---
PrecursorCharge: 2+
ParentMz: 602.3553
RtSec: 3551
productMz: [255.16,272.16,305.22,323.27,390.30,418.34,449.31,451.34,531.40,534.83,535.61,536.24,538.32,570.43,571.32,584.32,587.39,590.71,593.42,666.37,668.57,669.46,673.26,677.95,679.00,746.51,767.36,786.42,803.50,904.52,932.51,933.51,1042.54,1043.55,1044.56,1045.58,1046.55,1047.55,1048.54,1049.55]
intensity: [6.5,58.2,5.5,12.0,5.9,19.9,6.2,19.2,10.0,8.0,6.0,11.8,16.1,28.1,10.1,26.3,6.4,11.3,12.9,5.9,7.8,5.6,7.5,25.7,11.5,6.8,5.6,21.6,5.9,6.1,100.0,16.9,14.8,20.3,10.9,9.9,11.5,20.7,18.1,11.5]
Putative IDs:
  [+304.2071]-ILSGAGEPR - 0.99
Chemical formula: C46[13C]7H91N13[15N]2O16; Theoretical neutral mass: 1202.6944 Da; Backbone bonds with an ion: 5 of 8; Order not fixed by the main ion series: S3-A5, P8-R9
Peak annotations: 255.16 [y2-NH3], 272.16 [y2], 390.30 [a1], 418.34 [b1], 531.40 [b2], 593.42 [precursor-H2O 2+], 673.26 [y7], 746.51 [b5], 786.42 [y8], 803.50 [b6], 904.52 [a7], 932.51 [b7], 933.51 [b7 isotope]

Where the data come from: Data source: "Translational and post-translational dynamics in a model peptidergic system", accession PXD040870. The sample was obtained from Rattus norvegicus. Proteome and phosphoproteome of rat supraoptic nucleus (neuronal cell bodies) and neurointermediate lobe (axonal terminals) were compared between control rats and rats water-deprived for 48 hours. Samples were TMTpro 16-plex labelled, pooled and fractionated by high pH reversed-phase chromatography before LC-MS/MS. Conditions of this sample: strain: Sprague Dawley; material: supraoptic nucleus (neuronal cell bodies); group: treatments mixed within TMT plex: control and 48 h water deprivation; fraction: 13. Enzyme used for proteolysis: trypsin. Instrument: Orbitrap Fusion Lumos, CID. Fragment masses are of low resolution, good to about 0.5 m/z.